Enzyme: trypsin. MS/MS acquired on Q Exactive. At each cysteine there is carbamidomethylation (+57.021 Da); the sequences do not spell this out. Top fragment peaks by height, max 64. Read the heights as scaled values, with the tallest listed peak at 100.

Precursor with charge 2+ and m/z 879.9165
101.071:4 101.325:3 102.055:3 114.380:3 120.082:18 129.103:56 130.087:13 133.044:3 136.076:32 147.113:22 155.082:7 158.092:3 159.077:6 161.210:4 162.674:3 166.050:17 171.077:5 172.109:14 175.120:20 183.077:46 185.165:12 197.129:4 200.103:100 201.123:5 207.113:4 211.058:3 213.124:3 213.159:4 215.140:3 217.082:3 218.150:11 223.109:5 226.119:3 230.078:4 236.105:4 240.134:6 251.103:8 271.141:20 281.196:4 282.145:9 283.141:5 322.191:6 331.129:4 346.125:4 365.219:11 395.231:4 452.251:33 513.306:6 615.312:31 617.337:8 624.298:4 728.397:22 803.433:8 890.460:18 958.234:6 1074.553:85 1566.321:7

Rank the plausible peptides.
AQASGGDTDEVLYSFAK - high, 99%

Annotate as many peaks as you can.
101.071 = immonium Q; 102.055 = immonium E; 120.082 = immonium F; 129.103 = y1-H2O; 130.087 = y1-NH3; 136.076 = immonium Y; 147.113 = y1; 159.077 = int AS; 172.109 = a2; 183.077 = b2-NH3; 185.165 = int VL-CO; 200.103 = b2; 201.123 = y2-NH3; 213.159 = int VL; 217.082 = int DT; 218.150 = y2; 223.109 = int YS-CO; 230.078 = int GGD; 251.103 = int YS; 271.141 = b3; 346.125 = int TDE; 365.219 = y3; 452.251 = y4; 615.312 = y5; 728.397 = y6

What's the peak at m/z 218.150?
The ion observed at m/z 218.150 is y2. It represents the last 2 residues (AK), charge 1+.